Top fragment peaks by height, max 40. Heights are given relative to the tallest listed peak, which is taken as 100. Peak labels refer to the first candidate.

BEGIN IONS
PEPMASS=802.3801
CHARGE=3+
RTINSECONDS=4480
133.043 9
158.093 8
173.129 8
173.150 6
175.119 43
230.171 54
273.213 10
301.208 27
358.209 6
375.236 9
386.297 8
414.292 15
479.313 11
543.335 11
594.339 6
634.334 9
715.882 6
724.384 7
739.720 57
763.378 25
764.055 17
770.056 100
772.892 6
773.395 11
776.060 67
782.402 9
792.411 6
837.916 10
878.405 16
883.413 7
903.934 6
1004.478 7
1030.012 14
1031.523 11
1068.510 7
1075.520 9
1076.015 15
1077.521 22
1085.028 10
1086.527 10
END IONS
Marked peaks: 175.119 = y1, 375.236 = y3, 634.334 = y5, 763.378 = y6, 878.405 = y7, 301.208 = b1, 414.292 = b2, 543.335 = b3, 479.313 = b5²⁺, 158.093 = y1-NH3, 358.209 = y3-NH3, 772.892 = b10-H3PO4²⁺, 273.213 = a1, 386.297 = a2, 133.043 = Imm-C(cam), 230.171 = intact tag, 773.395 = b10-H3PO4²⁺ isotope
Proposed sequence: (+229.16)-AIEK(+229.16)GC(+57.02)S(+79.97)QDDEC(+57.02)VSLR (99%)
PTMs: a TMT 6/10/11-plex tag on the N-terminus, a TMT 6/10/11-plex tag on K4, carbamidomethylation on C6, phosphorylation on S7 and carbamidomethylation on C12 | Formula: C89[13C]8H164N25[15N]2O37PS2 | Theoretical neutral mass: 2404.1170 Da | Error: +0.6 ppm | Intensity explained: 40% | Backbone bonds with an ion: 9 of 15 | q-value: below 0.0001 | Species: Mus musculus | Order taken from the database: K4-G5, C6-D9, C12-V13, S14-L15

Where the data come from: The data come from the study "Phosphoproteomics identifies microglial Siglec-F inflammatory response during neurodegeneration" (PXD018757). Organism: Mus musculus. Conditions of this sample: method: TMT labelled, phosphopeptide enrichment, LC-MS/MS. The sample was digested using trypsin. Fragmentation was done with HCD.